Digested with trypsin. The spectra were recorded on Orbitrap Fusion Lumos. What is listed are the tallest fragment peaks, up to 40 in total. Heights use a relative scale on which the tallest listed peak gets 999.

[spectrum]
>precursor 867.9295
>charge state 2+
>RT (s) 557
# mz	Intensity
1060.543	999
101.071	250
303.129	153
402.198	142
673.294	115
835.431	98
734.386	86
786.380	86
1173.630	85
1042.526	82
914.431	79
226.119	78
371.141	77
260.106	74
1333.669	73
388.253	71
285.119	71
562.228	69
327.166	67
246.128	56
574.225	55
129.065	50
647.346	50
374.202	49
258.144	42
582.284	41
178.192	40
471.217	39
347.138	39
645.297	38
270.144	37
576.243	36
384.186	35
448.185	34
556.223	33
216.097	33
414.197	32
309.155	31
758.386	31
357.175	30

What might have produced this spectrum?
SSQVC[+57.0215]IPQTSC[+57.0215]VLQK
Match probability: 99%

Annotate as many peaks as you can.
mz,ion
101.071,imm(Q)
216.097,int SQ
226.119,int PQ
258.144,y_2-NH3
260.106,int VC[+57.0215]
285.119,b_3-H2O
303.129,b_3
309.155,int PQT-H2O
327.166,int PQT
347.138,int SC[+57.0215]V
374.202,a_4
384.186,b_4-H2O
388.253,y_3
402.198,b_4
414.197,int PQTS
448.185,int TSC[+57.0215]V
562.228,b_5
574.225,int PQTSC[+57.0215]
647.346,y_5
673.294,int PQTSC[+57.0215]V
734.386,y_6
835.431,y_7
1042.526,y_9-H2O
1060.543,y_9
1173.630,y_10
1333.669,y_11

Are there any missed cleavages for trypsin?
No, none.